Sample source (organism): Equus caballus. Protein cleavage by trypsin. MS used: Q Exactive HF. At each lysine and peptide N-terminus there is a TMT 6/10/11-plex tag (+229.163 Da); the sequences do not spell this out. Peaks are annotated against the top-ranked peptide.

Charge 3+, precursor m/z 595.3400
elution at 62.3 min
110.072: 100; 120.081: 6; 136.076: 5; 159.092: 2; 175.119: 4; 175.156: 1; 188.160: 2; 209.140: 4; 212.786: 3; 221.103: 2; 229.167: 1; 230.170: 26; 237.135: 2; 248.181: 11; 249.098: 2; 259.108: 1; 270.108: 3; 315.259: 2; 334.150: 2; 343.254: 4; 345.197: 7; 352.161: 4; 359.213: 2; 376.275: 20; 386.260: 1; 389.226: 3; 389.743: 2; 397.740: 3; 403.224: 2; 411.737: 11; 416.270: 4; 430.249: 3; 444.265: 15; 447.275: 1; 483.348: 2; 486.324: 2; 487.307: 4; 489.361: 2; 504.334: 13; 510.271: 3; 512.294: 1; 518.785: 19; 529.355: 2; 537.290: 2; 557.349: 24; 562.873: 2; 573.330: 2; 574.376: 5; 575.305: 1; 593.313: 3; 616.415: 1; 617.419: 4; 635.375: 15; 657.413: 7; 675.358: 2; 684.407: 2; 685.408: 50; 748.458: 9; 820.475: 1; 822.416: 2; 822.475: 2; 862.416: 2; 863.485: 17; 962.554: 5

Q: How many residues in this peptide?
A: The peptide has 11 residues.

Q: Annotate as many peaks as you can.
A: 376.275 -> y1 | 504.334 -> y2 | 635.375 -> y3 | 748.458 -> y4 | 863.485 -> y5 | 962.554 -> y6 | 345.197 -> b1 | 444.265 -> b2 | 557.349 -> b3 | 685.408 -> b4 | 822.475 -> b5 | 411.737 -> b5^2 | 518.785 -> b7^2 | 486.324 -> y2-H2O | 487.307 -> y2-NH3 | 403.224 -> b5-NH3^2 | 510.271 -> b7-NH3^2 | 416.270 -> a2 | 529.355 -> a3 | 657.413 -> a4 | 209.140 -> int(HV-CO) | 237.135 -> int(HV) | 352.161 -> int(HVD) | 110.072 -> immonium H | 230.170 -> intact tag

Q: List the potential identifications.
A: DVLQHVDIMQK - confident

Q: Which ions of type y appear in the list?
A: y1, y2, y3, y4, y5 and y6.

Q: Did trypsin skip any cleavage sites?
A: No.